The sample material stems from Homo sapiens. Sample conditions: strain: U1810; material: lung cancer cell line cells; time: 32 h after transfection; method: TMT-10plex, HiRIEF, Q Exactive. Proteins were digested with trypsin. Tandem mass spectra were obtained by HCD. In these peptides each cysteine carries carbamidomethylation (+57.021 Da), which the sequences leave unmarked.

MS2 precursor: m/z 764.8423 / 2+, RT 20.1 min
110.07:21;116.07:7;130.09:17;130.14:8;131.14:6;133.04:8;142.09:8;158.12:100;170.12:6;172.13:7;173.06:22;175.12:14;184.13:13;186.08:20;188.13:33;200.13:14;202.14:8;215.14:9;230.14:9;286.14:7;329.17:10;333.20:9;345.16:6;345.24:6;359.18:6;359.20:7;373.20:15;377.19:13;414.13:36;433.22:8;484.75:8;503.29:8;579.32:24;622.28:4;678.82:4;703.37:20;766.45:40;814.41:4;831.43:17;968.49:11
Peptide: [Carbamyl]-EICDHQAEQLSR
Estimated confidence: 0.99
Modifications: carbamylation on the N-terminus
Molecular formula: C60H97N21O24S
Monoisotopic mass: 1527.6736 Da
Intensity explained: 25%
Cleavages seen: 7 of 11
Source protein: Cytospin-B (SPECC1, Q5M775)
Measured neutral mass: 1527.670 Da
Order not shown by the fragments: C3-D4, A7-E8, Q9-S11
Fragment annotation:
  110.07 imm. H
  133.04 imm. C(cam)
  173.06 b1
  175.12 y1
  286.14 b2
  484.75 y8++
  503.29 y4
  622.28 y10++
  678.82 y11++
  703.37 y6
  814.41 y7-NH3
  831.43 y7
  968.49 y8